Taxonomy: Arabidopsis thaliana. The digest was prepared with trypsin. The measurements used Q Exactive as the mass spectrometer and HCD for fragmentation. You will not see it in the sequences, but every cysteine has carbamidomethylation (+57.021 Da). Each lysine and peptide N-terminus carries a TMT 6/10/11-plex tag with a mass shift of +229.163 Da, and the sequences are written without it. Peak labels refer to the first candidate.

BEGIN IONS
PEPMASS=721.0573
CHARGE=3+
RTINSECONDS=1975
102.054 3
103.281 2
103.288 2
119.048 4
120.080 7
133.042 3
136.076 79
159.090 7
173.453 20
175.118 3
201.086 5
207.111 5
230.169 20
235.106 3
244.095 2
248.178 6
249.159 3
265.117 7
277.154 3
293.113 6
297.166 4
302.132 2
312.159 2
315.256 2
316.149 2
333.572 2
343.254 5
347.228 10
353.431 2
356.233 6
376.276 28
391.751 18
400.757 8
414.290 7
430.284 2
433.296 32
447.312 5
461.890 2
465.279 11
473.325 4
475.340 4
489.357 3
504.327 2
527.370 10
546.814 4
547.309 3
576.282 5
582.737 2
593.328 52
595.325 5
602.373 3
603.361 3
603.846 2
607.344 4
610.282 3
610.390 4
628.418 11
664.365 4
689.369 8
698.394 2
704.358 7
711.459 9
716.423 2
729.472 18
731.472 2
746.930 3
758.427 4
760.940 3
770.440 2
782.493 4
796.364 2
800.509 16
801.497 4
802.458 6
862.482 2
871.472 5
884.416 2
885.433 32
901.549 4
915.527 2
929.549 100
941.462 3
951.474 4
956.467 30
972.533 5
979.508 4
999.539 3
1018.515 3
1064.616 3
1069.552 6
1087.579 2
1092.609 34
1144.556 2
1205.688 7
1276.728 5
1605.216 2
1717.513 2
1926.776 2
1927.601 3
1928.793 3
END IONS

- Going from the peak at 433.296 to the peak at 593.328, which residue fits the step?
  Here the gap is 160.032, a match for cysteine (C) with carbamidomethylation with its residue mass of 160.031.

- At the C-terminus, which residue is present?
  Lysine, i.e. K.

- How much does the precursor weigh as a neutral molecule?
  The expression (m/z − 1.00728) × 3 evaluates to 2160.150 Da.

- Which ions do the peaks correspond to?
  102.054 is imm. E; 133.042 is imm. C(cam); 136.076 is imm. Y; 201.086 is internal AE; 207.111 is internal AY-CO; 230.169 is cleaved tag; 235.106 is internal AY; 249.159 is internal YL-CO; 265.117 is internal EY-CO; 277.154 is internal YL; 293.113 is internal EY; 297.166 is y3++; 302.132 is internal TAE; 315.256 is a1+; 343.254 is b1+; 376.276 is y1+; 414.290 is b2+; 433.296 is y2+; 527.370 is b3+; 593.328 is y3+; 628.418 is b4+; 704.358 is y4-H2O+; 711.459 is b5-H2O+; 729.472 is b5+; 782.493 is b6-H2O+; 800.509 is b6+; 885.433 is y5+; 901.549 is a7+; 929.549 is b7+; 956.467 is y6+; 1064.616 is a8+; 1069.552 is y7+; 1092.609 is b8+; 1205.688 is b9+; 1276.728 is b10+

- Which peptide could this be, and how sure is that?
  IALTTAEYLAYECGK
Chance of being right: 99%
Lower-ranked matches: none in contention

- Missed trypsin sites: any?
  No missed sites.

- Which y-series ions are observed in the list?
  y1, y2, y3, y5, y6 and y7.